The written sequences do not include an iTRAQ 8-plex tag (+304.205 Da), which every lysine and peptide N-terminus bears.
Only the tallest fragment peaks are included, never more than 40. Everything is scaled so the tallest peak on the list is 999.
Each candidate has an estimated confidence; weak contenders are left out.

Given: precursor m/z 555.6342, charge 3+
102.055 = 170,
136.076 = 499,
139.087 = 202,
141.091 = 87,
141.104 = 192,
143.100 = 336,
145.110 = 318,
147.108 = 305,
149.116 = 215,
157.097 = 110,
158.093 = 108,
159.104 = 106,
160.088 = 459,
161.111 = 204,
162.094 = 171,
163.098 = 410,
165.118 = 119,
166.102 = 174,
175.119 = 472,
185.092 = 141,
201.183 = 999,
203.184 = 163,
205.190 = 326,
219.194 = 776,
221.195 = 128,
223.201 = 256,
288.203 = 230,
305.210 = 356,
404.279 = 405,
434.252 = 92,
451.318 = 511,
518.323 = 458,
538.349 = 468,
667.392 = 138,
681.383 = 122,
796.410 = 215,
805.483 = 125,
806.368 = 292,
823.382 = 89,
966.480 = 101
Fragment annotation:
Imm-E: 102.055
Imm-Y: 136.076
cleaved tag: 305.210
b1: 404.279
y1: 451.318
b2: 518.323
y2: 538.349
y3: 667.392
b3: 681.383
b4: 796.410
Hits:
  VNYDTTESK, 0.99
Elemental formula: C58[13C]14H117N17[15N]2O25
Theoretical neutral mass: 1663.8878 Da
Mass error: -4.2 ppm
Backbone bonds with an ion: 7 of 8
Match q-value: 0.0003
Protein: Small nuclear ribonucleoprotein 70 (U1) (A0A3Q1ER08)
Species: Acanthochromis polyacanthus
Observed mass: 1663.881 Da
Stretches of unproven order: none

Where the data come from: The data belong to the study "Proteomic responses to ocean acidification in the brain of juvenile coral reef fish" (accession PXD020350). The biological material was derived from Acanthochromis polyacanthus. Recorded for this sample: material: whole brain; time: juvenile, 5 weeks old; extract: protein, tryptic peptides, SCX fractionated; mixed channels: control and elevated CO2 (short-term, long-term, inter-generational) for sensitive and tolerant parental phenotypes. Digestion was done with trypsin. The experiment used Q Exactive HF as its mass spectrometer.